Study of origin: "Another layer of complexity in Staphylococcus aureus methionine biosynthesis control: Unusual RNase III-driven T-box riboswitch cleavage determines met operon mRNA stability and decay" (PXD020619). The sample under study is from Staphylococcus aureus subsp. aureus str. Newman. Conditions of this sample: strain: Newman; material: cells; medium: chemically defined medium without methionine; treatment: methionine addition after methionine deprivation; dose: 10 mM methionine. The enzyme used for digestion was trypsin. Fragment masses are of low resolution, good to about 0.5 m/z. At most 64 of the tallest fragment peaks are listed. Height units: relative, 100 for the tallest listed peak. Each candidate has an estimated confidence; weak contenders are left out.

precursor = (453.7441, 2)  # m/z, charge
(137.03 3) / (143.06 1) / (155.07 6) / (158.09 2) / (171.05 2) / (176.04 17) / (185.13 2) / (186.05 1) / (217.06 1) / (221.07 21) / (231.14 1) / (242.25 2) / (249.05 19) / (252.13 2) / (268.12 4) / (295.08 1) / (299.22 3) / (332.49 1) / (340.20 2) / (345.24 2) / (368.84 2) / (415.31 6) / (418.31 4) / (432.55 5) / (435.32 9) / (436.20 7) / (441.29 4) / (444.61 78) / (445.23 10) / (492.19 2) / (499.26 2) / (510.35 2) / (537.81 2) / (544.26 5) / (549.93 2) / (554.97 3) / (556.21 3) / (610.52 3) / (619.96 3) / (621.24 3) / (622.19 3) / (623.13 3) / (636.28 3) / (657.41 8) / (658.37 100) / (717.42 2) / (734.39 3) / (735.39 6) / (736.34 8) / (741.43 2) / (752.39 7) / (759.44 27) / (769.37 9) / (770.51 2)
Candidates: {"FTNEFIK(+8.01)": 0.99}
Mods: a heavy SILAC label on K7
Formula: C37[13C]6H63N7[15N]2O12
Monoisotopic mass: 905.4738 Da
Matched intensity: 68%
Cleavages seen: 6 of 6
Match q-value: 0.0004
Protein match: Chromosomal replication initiator protein DnaA (dnaA, A6QD41)
Stretches of unproven order: none
Fragment matches: 137.03 is y1-H2O; 155.07 is y1; 221.07 is a2; 249.05 is b2; 268.12 is y2; 415.31 is y3; 444.61 is p-H2O²⁺; 492.19 is b4; 544.26 is y4; 621.24 is b5-H2O; 658.37 is y5; 734.39 is b6-H2O; 735.39 is b6-NH3; 741.43 is y6-H2O; 752.39 is b6; 759.44 is y6